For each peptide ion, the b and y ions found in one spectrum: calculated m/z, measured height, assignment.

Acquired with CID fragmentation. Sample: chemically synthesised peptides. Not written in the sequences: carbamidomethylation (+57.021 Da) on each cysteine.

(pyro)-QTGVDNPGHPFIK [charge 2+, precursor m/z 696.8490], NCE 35
* 260.197 <4%> <y2>
* 349.703 <1%> <y6^2>
* 369.177 <18%> <b4>
* 398.229 <6%> <y7^2>
* 407.265 <4%> <y3>
* 455.251 <20%> <y8^2>
* 484.204 <14%> <b5>
* 504.318 <100%> <y4>
* 512.764 <11%> <y9^2>
* 562.298 <3%> <y10^2>
* 590.809 <7%> <y11^2>
* 598.247 <9%> <b6>
* 623.796 <5%> <b12^2>
* 641.377 <8%> <y5>
* 752.321 <5%> <b8>
* 795.451 <95%> <y7>
* 889.380 <68%> <b9>
* 909.494 <28%> <y8>
* 986.433 <2%> <b10>
* 1024.521 <19%> <y9>
* 1133.501 <7%> <b11>
* 1246.585 <20%> <b12>

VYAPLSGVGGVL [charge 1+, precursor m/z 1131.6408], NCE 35
* 501.303 <4%> <y6>
* 588.335 <10%> <y7>
* 631.345 <4%> <b6>
* 688.366 <13%> <b7>
* 787.435 <32%> <b8>
* 798.472 <91%> <y9>
* 844.456 <13%> <b9>
* 869.509 <28%> <y10>
* 901.478 <28%> <b10>
* 1000.546 <100%> <b11>

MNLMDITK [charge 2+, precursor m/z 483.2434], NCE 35
* 147.113 <2%> <y1>
* 246.091 <51%> <b2>
* 248.160 <5%> <y2>
* 359.175 <27%> <b3>
* 360.702 <7%> <y6^2>
* 361.245 <9%> <y3>
* 417.723 <1%> <y7^2>
* 476.271 <21%> <y4>
* 605.242 <6%> <b5>
* 607.312 <56%> <y5>
* 718.326 <2%> <b6>
* 720.396 <100%> <y6>
* 819.374 <2%> <b7>
* 834.439 <45%> <y7>

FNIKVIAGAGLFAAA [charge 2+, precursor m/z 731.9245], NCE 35
* 232.129 <1%> <y3>
* 262.119 <3%> <b2>
* 375.203 <5%> <b3>
* 379.198 <8%> <y4>
* 486.287 <4%> <b10^2>
* 492.282 <2%> <y5>
* 503.298 <7%> <b4>
* 542.829 <11%> <b11^2>
* 544.827 <4%> <y12^2>
* 549.303 <22%> <y6>
* 601.369 <18%> <y13^2>
* 602.366 <24%> <b5>
* 616.364 <35%> <b12^2>
* 620.340 <7%> <y7>
* 651.882 <66%> <b13^2>
* 658.390 <14%> <y14^2>
* 677.362 <51%> <y8>
* 687.401 <100%> <b14^2>
* 715.450 <51%> <b6>
* 748.399 <32%> <y9>
* 786.487 <57%> <b7>
* 843.509 <9%> <b8>
* 861.483 <9%> <y10>
* 914.546 <60%> <b9>
* 960.551 <9%> <y11>
* 971.567 <7%> <b10>
* 1084.651 <24%> <b11>
* 1088.646 <7%> <y12>
* 1201.730 <4%> <y13>
* 1231.720 <12%> <b12>
* 1302.757 <6%> <b13>

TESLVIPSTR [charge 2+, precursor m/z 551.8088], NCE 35
* 231.098 <16%> <b2>
* 318.130 <6%> <b3>
* 363.199 <2%> <y3>
* 431.214 <10%> <b4>
* 436.764 <3%> <y8^2>
* 460.251 <100%> <y4>
* 530.282 <37%> <b5>
* 573.336 <86%> <y5>
* 643.366 <46%> <b6>
* 672.404 <49%> <y6>
* 740.419 <2%> <b7>
* 785.488 <9%> <y7>
* 872.520 <47%> <y8>

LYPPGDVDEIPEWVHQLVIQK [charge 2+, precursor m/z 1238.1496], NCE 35
* 865.525 <2%> <y7>
* 964.594 <2%> <y8>
* 1003.023 <2%> <y17^2>
* 1100.076 <100%> <y19^2>
* 1101.068 <27%> <b19^2>
* 1150.673 <2%> <y9>
* 1196.583 <1%> <b11>
* 1376.769 <14%> <y11>
* 1489.853 <2%> <y12>
* 1618.895 <1%> <y13>

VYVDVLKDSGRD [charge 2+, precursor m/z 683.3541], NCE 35
* 263.139 <16%> <b2>
* 290.146 <2%> <y2>
* 339.164 <3%> <y6^2>
* 347.167 <3%> <y3>
* 362.207 <6%> <b3>
* 395.706 <7%> <y7^2>
* 409.245 <2%> <b7^2>
* 434.199 <88%> <y4>
* 445.241 <11%> <y8^2>
* 477.234 <39%> <b4>
* 502.754 <26%> <y9^2>
* 510.274 <3%> <b9^2>
* 538.785 <3%> <b10^2>
* 549.226 <69%> <y5>
* 552.288 <83%> <y10^2>
* 576.303 <34%> <b5>
* 616.835 <57%> <b11^2>
* 633.820 <73%> <y11^2>
* 677.321 <16%> <y6>
* 689.387 <6%> <b6>
* 790.405 <100%> <y7>
* 817.482 <3%> <b7>
* 889.474 <36%> <y8>
* 932.509 <59%> <b8>
* 1004.501 <43%> <y9>
* 1019.541 <5%> <b9>
* 1076.562 <2%> <b10>
* 1103.569 <30%> <y10>
* 1232.663 <1%> <b11>

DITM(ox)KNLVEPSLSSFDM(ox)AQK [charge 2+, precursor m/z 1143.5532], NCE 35
* 493.244 <9%> <y4>
* 605.296 <4%> <b5>
* 608.271 <4%> <y5>
* 719.339 <4%> <b6>
* 755.339 <2%> <y6>
* 832.423 <16%> <b7>
* 842.371 <7%> <y7>
* 905.456 <4%> <y16^2>
* 929.403 <11%> <y8>
* 931.492 <20%> <b8>
* 978.974 <7%> <y17^2>
* 1029.498 <9%> <y18^2>
* 1042.487 <13%> <y9>
* 1060.534 <40%> <b9>
* 1070.500 <4%> <b19^2>
* 1086.040 <11%> <y19^2>
* 1129.519 <4%> <y10>
* 1226.572 <100%> <y11>
* 1355.615 <42%> <y12>
* 1357.703 <11%> <b12>
* 1444.735 <2%> <b13>
* 1454.683 <18%> <y13>
* 1567.767 <7%> <y14>
* 1681.810 <11%> <y15>
* 1793.863 <9%> <b16>

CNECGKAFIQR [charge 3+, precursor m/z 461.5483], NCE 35
* 175.119 <5%> <y1>
* 208.634 <2%> <y3^2>
* 275.081 <13%> <b2>
* 303.178 <27%> <y2>
* 317.687 <8%> <y5^2>
* 375.139 <7%> <b6^2>
* 381.735 <6%> <y6^2>
* 404.123 <13%> <b3>
* 410.657 <39%> <b7^2>
* 416.262 <60%> <y3>
* 484.192 <5%> <b8^2>
* 490.261 <49%> <y8^2>
* 540.734 <2%> <b9^2>
* 554.782 <100%> <y9^2>
* 563.330 <44%> <y4>
* 564.154 <17%> <b4>
* 604.763 <7%> <b10^2>
* 611.803 <47%> <y10^2>
* 621.176 <5%> <b5>
* 634.367 <42%> <y5>
* 749.271 <6%> <b6>
* 819.484 <1%> <y7>
* 820.308 <4%> <b7>
* 967.376 <1%> <b8>

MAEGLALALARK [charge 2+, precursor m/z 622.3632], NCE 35
* 203.085 <9%> <b2>
* 303.214 <7%> <y2>
* 332.127 <8%> <b3>
* 336.232 <2%> <y6^2>
* 371.750 <2%> <y7^2>
* 374.251 <18%> <y3>
* 389.149 <8%> <b4>
* 428.292 <4%> <y8^2>
* 456.803 <34%> <y9^2>
* 487.335 <42%> <y4>
* 502.233 <11%> <b5>
* 521.324 <45%> <y10^2>
* 549.310 <9%> <b11^2>
* 556.843 <33%> <y11^2>
* 558.372 <73%> <y5>
* 573.270 <19%> <b6>
* 671.456 <68%> <y6>
* 686.354 <13%> <b7>
* 742.493 <100%> <y7>
* 757.391 <15%> <b8>
* 855.577 <14%> <y8>
* 870.475 <7%> <b9>
* 912.599 <30%> <y9>
* 941.512 <3%> <b10>
* 1041.641 <18%> <y10>
* 1097.614 <18%> <b11>
* 1112.679 <5%> <y11>

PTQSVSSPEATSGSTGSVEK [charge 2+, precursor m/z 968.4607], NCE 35
* 327.166 <9%> <b3>
* 375.224 <2%> <y3>
* 414.198 <7%> <b4>
* 462.256 <3%> <y4>
* 513.267 <6%> <b5>
* 519.277 <5%> <y5>
* 576.773 <2%> <y12^2>
* 600.299 <4%> <b6>
* 620.325 <5%> <y6>
* 625.299 <2%> <y13^2>
* 668.815 <6%> <y14^2>
* 687.331 <6%> <b7>
* 707.357 <4%> <y7>
* 712.331 <1%> <y15^2>
* 764.378 <11%> <y8>
* 784.384 <3%> <b8>
* 805.381 <2%> <y17^2>
* 851.411 <18%> <y9>
* 869.411 <12%> <y18^2>
* 913.426 <4%> <b9>
* 919.934 <3%> <y19^2>
* 952.458 <23%> <y10>
* 984.463 <2%> <b10>
* 1023.495 <12%> <y11>
* 1085.511 <4%> <b11>
* 1152.538 <4%> <y12>
* 1172.543 <1%> <b12>
* 1229.564 <2%> <b13>
* 1249.591 <100%> <y13>
* 1316.596 <1%> <b14>
* 1336.623 <34%> <y14>
* 1417.644 <1%> <b15>
* 1423.655 <71%> <y15>
* 1522.723 <5%> <y16>
* 1609.755 <8%> <y17>
* 1660.766 <1%> <b18>
* 1789.809 <1%> <b19>

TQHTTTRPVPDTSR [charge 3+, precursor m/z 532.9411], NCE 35
* 230.114 <13%> <b2>
* 239.616 <1%> <y4^2>
* 288.143 <2%> <y5^2>
* 363.199 <16%> <y3>
* 367.172 <7%> <b3>
* 413.712 <9%> <b7^2>
* 464.254 <2%> <y8^2>
* 468.220 <3%> <b4>
* 478.226 <1%> <y4>
* 511.773 <7%> <b9^2>
* 565.302 <24%> <y10^2>
* 575.278 <9%> <y5>
* 615.826 <43%> <y11^2>
* 617.812 <12%> <b11^2>
* 684.355 <100%> <y12^2>
* 748.384 <1%> <y13^2>
* 771.400 <8%> <y7>